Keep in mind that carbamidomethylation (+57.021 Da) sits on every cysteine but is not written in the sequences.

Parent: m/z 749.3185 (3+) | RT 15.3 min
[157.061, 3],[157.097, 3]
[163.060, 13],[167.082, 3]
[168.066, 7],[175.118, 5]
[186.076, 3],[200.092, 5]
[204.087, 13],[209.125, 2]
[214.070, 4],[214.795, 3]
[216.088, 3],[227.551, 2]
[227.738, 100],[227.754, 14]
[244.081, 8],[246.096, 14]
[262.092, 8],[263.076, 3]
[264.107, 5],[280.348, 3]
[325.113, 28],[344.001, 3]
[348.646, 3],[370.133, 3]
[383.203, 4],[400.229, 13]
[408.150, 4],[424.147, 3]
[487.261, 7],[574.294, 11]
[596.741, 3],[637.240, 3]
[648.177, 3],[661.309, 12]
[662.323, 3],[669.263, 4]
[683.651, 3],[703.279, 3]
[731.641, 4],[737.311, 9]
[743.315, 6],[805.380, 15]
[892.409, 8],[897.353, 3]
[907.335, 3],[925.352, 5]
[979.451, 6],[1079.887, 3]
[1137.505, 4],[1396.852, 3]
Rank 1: SSSSGSGSGSGSPSTGSSGSSSSPGAR (0.90)
Modified residues: none
Molecular formula: C82H136N30O44
Theoretical neutral mass: 2244.9327 Da
Mass error: +0.4 ppm
Backbone bonds with an ion: 10 of 26
Observed mass: 2244.934 Da
Specificity: one end was not made by the enzyme
Order taken from the database: S1-S8, G9-S12, P13-S14, T15-G16, G19-S21, P24-A26
Assignments:
| m/z | ion |
|---|---|
| 157.061 | b2-H2O |
| 175.118 | y1 |
| 383.203 | y4-NH3 |
| 400.229 | y4 |
| 487.261 | y5 |
| 574.294 | y6 |
| 637.240 | b8 |
| 661.309 | y15^2 |
| 743.315 | precursor-H2O^3 |
| 805.380 | y9 |
| 892.409 | y10 |
| 897.353 | a12 |
| 907.335 | b12-H2O |
| 925.352 | b12 |
| 979.451 | y11 |
| 1137.505 | y13 |

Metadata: The digesting enzyme was trypsin. The spectra were recorded with HCD fragmentation.